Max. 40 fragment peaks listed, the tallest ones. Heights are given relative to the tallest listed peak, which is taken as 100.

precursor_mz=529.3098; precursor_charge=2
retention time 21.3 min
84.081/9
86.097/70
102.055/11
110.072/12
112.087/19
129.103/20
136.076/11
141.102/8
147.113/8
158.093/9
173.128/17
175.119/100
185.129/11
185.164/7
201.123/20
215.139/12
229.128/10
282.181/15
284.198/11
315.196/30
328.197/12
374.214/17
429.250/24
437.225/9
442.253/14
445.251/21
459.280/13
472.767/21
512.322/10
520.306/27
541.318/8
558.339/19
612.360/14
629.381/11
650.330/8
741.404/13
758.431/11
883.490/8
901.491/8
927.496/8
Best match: LSVEAVGARR
Reliability: 99%
PTMs: none | Molecular formula: C44H80N16O14 | Calculated mass: 1056.6040 Da | Error: +1.0 ppm | Matched intensity: 70% | Cleavages seen: 7 of 9 | Protein match: Uncharacterized protein (FRAAL1240, Q0RRB9) | Residues: 725-734 | Protein's organism: Frankia alni | Residues whose order the peaks leave open: G7-R9
Peak identities: 175.119 y1; 86.097 imm. L/I; 315.196 y6 2+; 520.306 p-H2O 2+; 429.250 y8 2+; 472.767 y9 2+; 201.123 b2; 558.339 y5; 112.087 imm. R-NH3; 173.128 a2; 282.181 b3-H2O; 442.253 b9 2+; 612.360 y6-NH3; 741.404 y7-NH3; 459.280 y4; 758.431 y7; 102.055 imm. E; 629.381 y6; 158.093 y1-NH3; 927.496 y9-NH3; 541.318 y5-NH3; 883.490 b9

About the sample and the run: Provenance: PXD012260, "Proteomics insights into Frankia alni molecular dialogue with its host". The sample was obtained from Frankia alni ACN14a. Sample conditions: strain: ACN14a. The protease used was trypsin. Recorded on Q Exactive.